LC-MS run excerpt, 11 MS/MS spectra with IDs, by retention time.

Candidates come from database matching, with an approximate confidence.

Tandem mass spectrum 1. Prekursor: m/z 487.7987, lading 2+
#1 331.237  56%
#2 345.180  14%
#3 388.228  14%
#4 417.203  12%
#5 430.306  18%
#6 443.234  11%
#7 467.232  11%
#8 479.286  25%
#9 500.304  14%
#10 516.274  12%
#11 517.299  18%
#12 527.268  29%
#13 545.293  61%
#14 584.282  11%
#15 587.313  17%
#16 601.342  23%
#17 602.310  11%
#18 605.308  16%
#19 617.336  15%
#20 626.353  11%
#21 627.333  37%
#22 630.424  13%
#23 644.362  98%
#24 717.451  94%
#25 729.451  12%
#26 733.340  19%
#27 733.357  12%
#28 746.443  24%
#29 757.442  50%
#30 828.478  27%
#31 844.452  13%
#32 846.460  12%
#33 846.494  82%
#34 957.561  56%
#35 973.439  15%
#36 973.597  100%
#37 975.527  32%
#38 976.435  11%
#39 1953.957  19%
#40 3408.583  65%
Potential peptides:
#1 KESSIVIAK (0.99)
Modified residues: none; Chemical formula: C43H79N11O14; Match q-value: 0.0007
Fragment assignments:
#1 331.237  56% = y3
#2 345.180  14% = b3
#3 388.228  14% = ?
#4 417.203  12% = ?
#5 430.306  18% = y4
#6 443.234  11% = ?
#7 467.232  11% = ?
#8 479.286  25% = precursor-NH3++
#9 500.304  14% = ?
#10 516.274  12% = ?
#11 517.299  18% = a5
#12 527.268  29% = ?
#13 545.293  61% = b5
#14 584.282  11% = ?
#15 587.313  17% = ?
#16 601.342  23% = ?
#17 602.310  11% = ?
#18 605.308  16% = ?
#19 617.336  15% = ?
#20 626.353  11% = b6-H2O
#21 627.333  37% = b6-NH3
#22 630.424  13% = y6
#23 644.362  98% = b6
#24 717.451  94% = y7
#25 729.451  12% = a7
#26 733.340  19% = ?
#27 733.357  12% = ?
#28 746.443  24% = ?
#29 757.442  50% = b7
#30 828.478  27% = b8
#31 844.452  13% = ?
#32 846.460  12% = ?
#33 846.494  82% = y8
#34 957.561  56% = ?
#35 973.439  15% = ?
#36 973.597  100% = ?
#37 975.527  32% = ?
#38 976.435  11% = ?
#39 1953.957  19% = ?
#40 3408.583  65% = ?

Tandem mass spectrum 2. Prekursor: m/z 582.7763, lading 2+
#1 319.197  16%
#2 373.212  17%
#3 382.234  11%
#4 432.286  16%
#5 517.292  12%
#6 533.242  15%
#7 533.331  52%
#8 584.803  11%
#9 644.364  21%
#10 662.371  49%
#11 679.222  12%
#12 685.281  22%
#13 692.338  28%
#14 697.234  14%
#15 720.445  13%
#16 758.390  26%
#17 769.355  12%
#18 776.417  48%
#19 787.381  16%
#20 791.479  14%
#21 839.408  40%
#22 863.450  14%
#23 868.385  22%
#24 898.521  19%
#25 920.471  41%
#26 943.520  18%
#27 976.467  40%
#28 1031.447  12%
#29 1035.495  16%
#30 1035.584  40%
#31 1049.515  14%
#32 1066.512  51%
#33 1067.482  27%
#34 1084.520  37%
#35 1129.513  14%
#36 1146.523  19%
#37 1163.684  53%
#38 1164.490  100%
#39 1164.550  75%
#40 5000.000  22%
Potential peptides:
#1 STHFSNLC[Carbamidomethyl]AK (0.90)
Modified residues: carbamidomethylation on C8; Chemical formula: C49H77N15O16S; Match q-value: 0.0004
Fragment assignments:
#1 319.197  16% = ?
#2 373.212  17% = ?
#3 382.234  11% = ?
#4 432.286  16% = ?
#5 517.292  12% = ?
#6 533.242  15% = ?
#7 533.331  52% = ?
#8 584.803  11% = ?
#9 644.364  21% = ?
#10 662.371  49% = ?
#11 679.222  12% = ?
#12 685.281  22% = ?
#13 692.338  28% = y6
#14 697.234  14% = ?
#15 720.445  13% = ?
#16 758.390  26% = ?
#17 769.355  12% = b7-H2O
#18 776.417  48% = ?
#19 787.381  16% = b7
#20 791.479  14% = ?
#21 839.408  40% = y7
#22 863.450  14% = ?
#23 868.385  22% = ?
#24 898.521  19% = ?
#25 920.471  41% = ?
#26 943.520  18% = ?
#27 976.467  40% = y8
#28 1031.447  12% = ?
#29 1035.495  16% = ?
#30 1035.584  40% = ?
#31 1049.515  14% = ?
#32 1066.512  51% = ?
#33 1067.482  27% = ?
#34 1084.520  37% = ?
#35 1129.513  14% = ?
#36 1146.523  19% = ?
#37 1163.684  53% = ?
#38 1164.490  100% = ?
#39 1164.550  75% = precursor
#40 5000.000  22% = ?

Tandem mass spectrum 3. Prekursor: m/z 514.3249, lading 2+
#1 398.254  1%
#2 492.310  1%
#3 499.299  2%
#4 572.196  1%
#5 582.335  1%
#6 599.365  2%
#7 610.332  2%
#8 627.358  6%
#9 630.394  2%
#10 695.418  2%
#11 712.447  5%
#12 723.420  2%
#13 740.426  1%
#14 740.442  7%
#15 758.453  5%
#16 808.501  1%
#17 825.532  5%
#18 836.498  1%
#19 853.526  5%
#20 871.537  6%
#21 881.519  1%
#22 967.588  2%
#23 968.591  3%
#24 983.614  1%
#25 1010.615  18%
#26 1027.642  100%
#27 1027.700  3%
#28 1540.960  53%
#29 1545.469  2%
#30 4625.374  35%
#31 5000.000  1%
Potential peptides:
#1 RLQTQLLR (0.90)
Modified residues: none; Chemical formula: C44H82N16O12; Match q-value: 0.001
Fragment assignments:
#1 398.254  1% = b3
#2 492.310  1% = ?
#3 499.299  2% = b4
#4 572.196  1% = ?
#5 582.335  1% = ?
#6 599.365  2% = a5
#7 610.332  2% = b5-NH3
#8 627.358  6% = b5
#9 630.394  2% = y5
#10 695.418  2% = ?
#11 712.447  5% = a6
#12 723.420  2% = b6-NH3
#13 740.426  1% = ?
#14 740.442  7% = b6
#15 758.453  5% = y6
#16 808.501  1% = ?
#17 825.532  5% = a7
#18 836.498  1% = b7-NH3
#19 853.526  5% = b7
#20 871.537  6% = y7
#21 881.519  1% = ?
#22 967.588  2% = ?
#23 968.591  3% = ?
#24 983.614  1% = ?
#25 1010.615  18% = ?
#26 1027.642  100% = precursor
#27 1027.700  3% = ?
#28 1540.960  53% = ?
#29 1545.469  2% = ?
#30 4625.374  35% = ?
#31 5000.000  1% = ?

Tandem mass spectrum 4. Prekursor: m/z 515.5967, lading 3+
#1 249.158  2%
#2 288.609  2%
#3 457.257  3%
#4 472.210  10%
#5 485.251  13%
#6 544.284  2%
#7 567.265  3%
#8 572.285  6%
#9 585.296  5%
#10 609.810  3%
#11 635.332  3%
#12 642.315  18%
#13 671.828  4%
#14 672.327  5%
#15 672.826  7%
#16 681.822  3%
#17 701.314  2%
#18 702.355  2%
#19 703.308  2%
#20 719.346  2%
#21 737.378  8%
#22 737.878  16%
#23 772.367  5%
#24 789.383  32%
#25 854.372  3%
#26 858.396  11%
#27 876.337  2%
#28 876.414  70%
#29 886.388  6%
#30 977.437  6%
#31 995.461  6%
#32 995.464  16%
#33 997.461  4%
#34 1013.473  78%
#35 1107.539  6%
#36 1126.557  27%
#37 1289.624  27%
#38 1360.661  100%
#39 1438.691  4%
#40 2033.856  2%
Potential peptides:
#1 ALAYIHSFGIC[Carbamidomethyl]HR (0.99)
Modified residues: carbamidomethylation on C11; Chemical formula: C70H105N21O17S; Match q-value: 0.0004
Fragment assignments:
#1 249.158  2% = ?
#2 288.609  2% = ?
#3 457.257  3% = ?
#4 472.210  10% = y3
#5 485.251  13% = int AYIH
#6 544.284  2% = ?
#7 567.265  3% = ?
#8 572.285  6% = ?
#9 585.296  5% = y4
#10 609.810  3% = ?
#11 635.332  3% = ?
#12 642.315  18% = y5
#13 671.828  4% = y11-H2O++
#14 672.327  5% = y11-NH3++
#15 672.826  7% = y11-NH3++ M+1
#16 681.822  3% = ?
#17 701.314  2% = ?
#18 702.355  2% = ?
#19 703.308  2% = ?
#20 719.346  2% = ?
#21 737.378  8% = y12++
#22 737.878  16% = ?
#23 772.367  5% = ?
#24 789.383  32% = y6
#25 854.372  3% = ?
#26 858.396  11% = ?
#27 876.337  2% = ?
#28 876.414  70% = y7
#29 886.388  6% = ?
#30 977.437  6% = ?
#31 995.461  6% = ?
#32 995.464  16% = y8-H2O
#33 997.461  4% = ?
#34 1013.473  78% = y8
#35 1107.539  6% = ?
#36 1126.557  27% = y9
#37 1289.624  27% = y10
#38 1360.661  100% = y11
#39 1438.691  4% = ?
#40 2033.856  2% = ?

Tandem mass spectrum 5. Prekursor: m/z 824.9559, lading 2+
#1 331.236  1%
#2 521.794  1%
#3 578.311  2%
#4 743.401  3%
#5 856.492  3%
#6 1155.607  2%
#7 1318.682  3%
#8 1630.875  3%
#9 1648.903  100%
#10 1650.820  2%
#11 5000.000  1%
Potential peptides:
#1 RATETAILNANYIAK (0.90)
Modified residues: none; Chemical formula: C72H121N21O23; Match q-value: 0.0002
Fragment assignments:
#1 331.236  1% = y3
#2 521.794  1% = ?
#3 578.311  2% = b11++
#4 743.401  3% = b7
#5 856.492  3% = b8
#6 1155.607  2% = b11
#7 1318.682  3% = b12
#8 1630.875  3% = ?
#9 1648.903  100% = precursor
#10 1650.820  2% = ?
#11 5000.000  1% = ?

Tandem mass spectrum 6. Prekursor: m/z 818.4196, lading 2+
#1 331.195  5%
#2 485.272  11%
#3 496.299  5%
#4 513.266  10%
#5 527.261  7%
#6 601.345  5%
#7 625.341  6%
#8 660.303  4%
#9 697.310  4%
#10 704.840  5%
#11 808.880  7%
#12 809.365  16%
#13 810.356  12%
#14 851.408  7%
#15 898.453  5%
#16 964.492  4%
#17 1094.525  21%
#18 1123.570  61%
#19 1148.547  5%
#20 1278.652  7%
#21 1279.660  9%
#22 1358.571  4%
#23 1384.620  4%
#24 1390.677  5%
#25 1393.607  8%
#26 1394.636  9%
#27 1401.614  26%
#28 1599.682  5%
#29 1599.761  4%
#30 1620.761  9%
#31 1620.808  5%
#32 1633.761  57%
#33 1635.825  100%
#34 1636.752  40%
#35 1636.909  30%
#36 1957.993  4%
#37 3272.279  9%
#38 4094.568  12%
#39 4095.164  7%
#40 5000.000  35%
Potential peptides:
#1 LQDGVPQC[Carbamidomethyl]IEHLAR (0.90)
Modified residues: carbamidomethylation on C8; Chemical formula: C69H114N22O22S; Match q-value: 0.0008
Fragment assignments:
#1 331.195  5% = ?
#2 485.272  11% = a5
#3 496.299  5% = y4
#4 513.266  10% = b5
#5 527.261  7% = ?
#6 601.345  5% = ?
#7 625.341  6% = y5
#8 660.303  4% = ?
#9 697.310  4% = ?
#10 704.840  5% = ?
#11 808.880  7% = ?
#12 809.365  16% = ?
#13 810.356  12% = ?
#14 851.408  7% = ?
#15 898.453  5% = y7
#16 964.492  4% = ?
#17 1094.525  21% = ?
#18 1123.570  61% = y9
#19 1148.547  5% = ?
#20 1278.652  7% = ?
#21 1279.660  9% = y11
#22 1358.571  4% = ?
#23 1384.620  4% = ?
#24 1390.677  5% = b12
#25 1393.607  8% = ?
#26 1394.636  9% = ?
#27 1401.614  26% = ?
#28 1599.682  5% = ?
#29 1599.761  4% = ?
#30 1620.761  9% = ?
#31 1620.808  5% = ?
#32 1633.761  57% = ?
#33 1635.825  100% = precursor
#34 1636.752  40% = ?
#35 1636.909  30% = ?
#36 1957.993  4% = ?
#37 3272.279  9% = ?
#38 4094.568  12% = ?
#39 4095.164  7% = ?
#40 5000.000  35% = ?

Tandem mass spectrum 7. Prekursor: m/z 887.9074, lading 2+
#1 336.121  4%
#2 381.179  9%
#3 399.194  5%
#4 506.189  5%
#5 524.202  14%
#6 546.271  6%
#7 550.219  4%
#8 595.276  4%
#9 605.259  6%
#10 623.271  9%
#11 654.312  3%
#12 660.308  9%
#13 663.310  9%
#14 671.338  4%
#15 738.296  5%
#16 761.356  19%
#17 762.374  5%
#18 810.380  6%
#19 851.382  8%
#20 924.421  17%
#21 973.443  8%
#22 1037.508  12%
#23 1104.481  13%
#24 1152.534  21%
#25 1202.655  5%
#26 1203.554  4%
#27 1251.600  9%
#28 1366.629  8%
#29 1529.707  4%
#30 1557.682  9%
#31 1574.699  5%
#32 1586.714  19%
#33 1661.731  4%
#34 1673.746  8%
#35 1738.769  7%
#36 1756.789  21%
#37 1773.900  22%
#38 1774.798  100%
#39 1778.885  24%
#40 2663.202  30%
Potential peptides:
#1 LSQNEVMYFYSEHK (0.90)
Modified residues: none; Chemical formula: C80H115N19O25S; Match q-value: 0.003
Fragment assignments:
#1 336.121  4% = ?
#2 381.179  9% = ?
#3 399.194  5% = ?
#4 506.189  5% = ?
#5 524.202  14% = ?
#6 546.271  6% = ?
#7 550.219  4% = ?
#8 595.276  4% = ?
#9 605.259  6% = ?
#10 623.271  9% = ?
#11 654.312  3% = b6-NH3
#12 660.308  9% = ?
#13 663.310  9% = y5
#14 671.338  4% = b6
#15 738.296  5% = ?
#16 761.356  19% = ?
#17 762.374  5% = ?
#18 810.380  6% = y6
#19 851.382  8% = ?
#20 924.421  17% = ?
#21 973.443  8% = y7
#22 1037.508  12% = ?
#23 1104.481  13% = y8
#24 1152.534  21% = ?
#25 1202.655  5% = ?
#26 1203.554  4% = y9
#27 1251.600  9% = ?
#28 1366.629  8% = ?
#29 1529.707  4% = ?
#30 1557.682  9% = y12-NH3
#31 1574.699  5% = y12
#32 1586.714  19% = ?
#33 1661.731  4% = y13
#34 1673.746  8% = ?
#35 1738.769  7% = ?
#36 1756.789  21% = ?
#37 1773.900  22% = ?
#38 1774.798  100% = ?
#39 1778.885  24% = ?
#40 2663.202  30% = ?

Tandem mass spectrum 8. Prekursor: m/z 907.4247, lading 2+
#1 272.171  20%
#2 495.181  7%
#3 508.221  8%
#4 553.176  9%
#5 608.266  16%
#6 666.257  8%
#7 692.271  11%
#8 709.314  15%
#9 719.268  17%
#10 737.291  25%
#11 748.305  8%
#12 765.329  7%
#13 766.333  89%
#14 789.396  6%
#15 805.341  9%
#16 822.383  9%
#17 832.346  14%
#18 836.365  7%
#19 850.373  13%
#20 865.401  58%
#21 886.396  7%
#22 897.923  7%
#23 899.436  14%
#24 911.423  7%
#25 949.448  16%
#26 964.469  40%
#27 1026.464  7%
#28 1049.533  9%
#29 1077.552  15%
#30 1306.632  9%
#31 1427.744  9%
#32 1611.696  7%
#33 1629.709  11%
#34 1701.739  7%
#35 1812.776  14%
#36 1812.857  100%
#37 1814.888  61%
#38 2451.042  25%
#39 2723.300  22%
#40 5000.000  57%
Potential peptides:
#1 LAYC[Carbamidomethyl]NDIVVGTLC[Carbamidomethyl]C[Carbamidomethyl]R (0.99)
Modified residues: carbamidomethylation on C4, carbamidomethylation on C13 and carbamidomethylation on C14; Chemical formula: C75H124N22O24S3; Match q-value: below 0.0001
Fragment assignments:
#1 272.171  20% = ?
#2 495.181  7% = y3
#3 508.221  8% = b4
#4 553.176  9% = ?
#5 608.266  16% = y4
#6 666.257  8% = ?
#7 692.271  11% = ?
#8 709.314  15% = y5
#9 719.268  17% = ?
#10 737.291  25% = b6
#11 748.305  8% = ?
#12 765.329  7% = ?
#13 766.333  89% = y6
#14 789.396  6% = ?
#15 805.341  9% = ?
#16 822.383  9% = a7
#17 832.346  14% = ?
#18 836.365  7% = ?
#19 850.373  13% = b7
#20 865.401  58% = y7
#21 886.396  7% = ?
#22 897.923  7% = ?
#23 899.436  14% = ?
#24 911.423  7% = ?
#25 949.448  16% = b8
#26 964.469  40% = y8
#27 1026.464  7% = ?
#28 1049.533  9% = ?
#29 1077.552  15% = y9
#30 1306.632  9% = y11
#31 1427.744  9% = ?
#32 1611.696  7% = y13-H2O
#33 1629.709  11% = y13
#34 1701.739  7% = ?
#35 1812.776  14% = ?
#36 1812.857  100% = ?
#37 1814.888  61% = ?
#38 2451.042  25% = ?
#39 2723.300  22% = ?
#40 5000.000  57% = ?

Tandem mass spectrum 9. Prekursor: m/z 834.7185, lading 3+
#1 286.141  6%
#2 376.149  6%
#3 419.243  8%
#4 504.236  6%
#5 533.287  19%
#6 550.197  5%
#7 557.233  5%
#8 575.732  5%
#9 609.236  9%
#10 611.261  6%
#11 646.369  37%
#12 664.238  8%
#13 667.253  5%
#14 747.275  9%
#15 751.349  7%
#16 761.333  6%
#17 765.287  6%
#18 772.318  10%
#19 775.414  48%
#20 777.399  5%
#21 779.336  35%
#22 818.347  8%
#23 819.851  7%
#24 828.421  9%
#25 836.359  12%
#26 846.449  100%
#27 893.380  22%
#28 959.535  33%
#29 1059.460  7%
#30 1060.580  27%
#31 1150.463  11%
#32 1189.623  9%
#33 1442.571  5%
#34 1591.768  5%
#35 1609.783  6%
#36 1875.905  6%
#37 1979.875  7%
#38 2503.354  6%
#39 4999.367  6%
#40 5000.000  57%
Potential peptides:
#1 EGVYC[Carbamidomethyl]GLGGPC[Carbamidomethyl]YETIAEINMLR (0.99)
Modified residues: carbamidomethylation on C5 and carbamidomethylation on C11; Chemical formula: C107H168N28O35S3; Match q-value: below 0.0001
Fragment assignments:
#1 286.141  6% = b3
#2 376.149  6% = ?
#3 419.243  8% = y3
#4 504.236  6% = ?
#5 533.287  19% = y4
#6 550.197  5% = int PC[Carbamidomethyl]YE
#7 557.233  5% = ?
#8 575.732  5% = ?
#9 609.236  9% = b5
#10 611.261  6% = ?
#11 646.369  37% = y5
#12 664.238  8% = ?
#13 667.253  5% = ?
#14 747.275  9% = ?
#15 751.349  7% = ?
#16 761.333  6% = b7-H2O
#17 765.287  6% = ?
#18 772.318  10% = ?
#19 775.414  48% = y6
#20 777.399  5% = ?
#21 779.336  35% = b7
#22 818.347  8% = b8-H2O
#23 819.851  7% = ?
#24 828.421  9% = ?
#25 836.359  12% = b8
#26 846.449  100% = y7
#27 893.380  22% = b9
#28 959.535  33% = y8
#29 1059.460  7% = ?
#30 1060.580  27% = y9
#31 1150.463  11% = b11
#32 1189.623  9% = y10
#33 1442.571  5% = b13
#34 1591.768  5% = y13-H2O
#35 1609.783  6% = y13
#36 1875.905  6% = y17-H2O
#37 1979.875  7% = ?
#38 2503.354  6% = ?
#39 4999.367  6% = ?
#40 5000.000  57% = ?

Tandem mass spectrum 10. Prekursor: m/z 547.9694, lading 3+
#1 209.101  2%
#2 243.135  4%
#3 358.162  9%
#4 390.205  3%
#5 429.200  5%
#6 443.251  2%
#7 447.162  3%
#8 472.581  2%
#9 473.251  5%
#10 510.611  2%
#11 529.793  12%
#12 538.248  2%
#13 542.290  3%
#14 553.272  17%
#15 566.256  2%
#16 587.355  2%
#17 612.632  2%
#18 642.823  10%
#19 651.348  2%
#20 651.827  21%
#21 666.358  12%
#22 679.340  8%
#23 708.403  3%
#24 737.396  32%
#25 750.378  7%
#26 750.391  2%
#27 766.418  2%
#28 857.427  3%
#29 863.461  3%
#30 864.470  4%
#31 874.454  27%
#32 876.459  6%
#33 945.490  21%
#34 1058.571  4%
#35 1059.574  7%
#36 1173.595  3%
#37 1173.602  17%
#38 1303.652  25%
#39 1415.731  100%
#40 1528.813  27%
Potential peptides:
#1 LLIEDIAHALYQSR (0.99)
Modified residues: none; Chemical formula: C74H120N20O22; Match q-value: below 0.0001
Fragment assignments:
#1 209.101  2% = ?
#2 243.135  4% = int IE
#3 358.162  9% = int IED
#4 390.205  3% = ?
#5 429.200  5% = int EDIA
#6 443.251  2% = ?
#7 447.162  3% = ?
#8 472.581  2% = y12+++
#9 473.251  5% = y8++
#10 510.611  2% = ?
#11 529.793  12% = y9++
#12 538.248  2% = ?
#13 542.290  3% = precursor-NH3+++
#14 553.272  17% = y4
#15 566.256  2% = ?
#16 587.355  2% = ?
#17 612.632  2% = ?
#18 642.823  10% = y11-H2O++
#19 651.348  2% = ?
#20 651.827  21% = y11++
#21 666.358  12% = y5
#22 679.340  8% = ?
#23 708.403  3% = ?
#24 737.396  32% = y6
#25 750.378  7% = ?
#26 750.391  2% = ?
#27 766.418  2% = ?
#28 857.427  3% = y7-NH3
#29 863.461  3% = ?
#30 864.470  4% = ?
#31 874.454  27% = y7
#32 876.459  6% = ?
#33 945.490  21% = y8
#34 1058.571  4% = y9
#35 1059.574  7% = ?
#36 1173.595  3% = ?
#37 1173.602  17% = y10
#38 1303.652  25% = ?
#39 1415.731  100% = y12
#40 1528.813  27% = y13

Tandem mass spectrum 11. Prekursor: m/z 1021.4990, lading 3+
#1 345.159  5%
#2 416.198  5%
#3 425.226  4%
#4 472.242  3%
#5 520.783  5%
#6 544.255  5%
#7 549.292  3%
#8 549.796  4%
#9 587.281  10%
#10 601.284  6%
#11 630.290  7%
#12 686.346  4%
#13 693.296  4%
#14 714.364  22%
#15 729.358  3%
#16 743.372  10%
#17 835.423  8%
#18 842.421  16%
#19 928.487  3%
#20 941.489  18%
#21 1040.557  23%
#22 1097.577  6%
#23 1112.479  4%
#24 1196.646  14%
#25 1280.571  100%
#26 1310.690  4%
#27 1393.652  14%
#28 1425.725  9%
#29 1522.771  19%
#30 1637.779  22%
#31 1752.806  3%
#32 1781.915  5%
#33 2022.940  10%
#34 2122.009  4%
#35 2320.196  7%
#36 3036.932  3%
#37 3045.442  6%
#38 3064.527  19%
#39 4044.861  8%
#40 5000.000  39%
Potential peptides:
#1 C[Carbamidomethyl]ALAQGVQIVGVNDPFIPADYM[Oxidation]VYMFK (0.95)
Modified residues: carbamidomethylation on C1 and oxidation on M22; Chemical formula: C140H212N32O39S3; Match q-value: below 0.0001
Fragment assignments:
#1 345.159  5% = b3
#2 416.198  5% = b4
#3 425.226  4% = y3
#4 472.242  3% = ?
#5 520.783  5% = ?
#6 544.255  5% = b5
#7 549.292  3% = ?
#8 549.796  4% = ?
#9 587.281  10% = ?
#10 601.284  6% = b6
#11 630.290  7% = ?
#12 686.346  4% = ?
#13 693.296  4% = int PADYM[Oxidation]V
#14 714.364  22% = ?
#15 729.358  3% = ?
#16 743.372  10% = ?
#17 835.423  8% = ?
#18 842.421  16% = ?
#19 928.487  3% = ?
#20 941.489  18% = b9
#21 1040.557  23% = b10
#22 1097.577  6% = b11
#23 1112.479  4% = y8
#24 1196.646  14% = b12
#25 1280.571  100% = y10
#26 1310.690  4% = b13
#27 1393.652  14% = y11
#28 1425.725  9% = b14
#29 1522.771  19% = b15
#30 1637.779  22% = y13
#31 1752.806  3% = y14
#32 1781.915  5% = ?
#33 2022.940  10% = y17
#34 2122.009  4% = y18
#35 2320.196  7% = ?
#36 3036.932  3% = ?
#37 3045.442  6% = ?
#38 3064.527  19% = ?
#39 4044.861  8% = ?
#40 5000.000  39% = ?

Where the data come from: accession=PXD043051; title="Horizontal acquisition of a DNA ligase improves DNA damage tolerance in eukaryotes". The biological source of the sample is Adineta vaga. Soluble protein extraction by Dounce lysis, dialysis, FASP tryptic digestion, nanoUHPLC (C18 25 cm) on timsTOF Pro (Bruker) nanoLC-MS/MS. Cleavage enzyme: trypsin. Instrument = timsTOF Pro.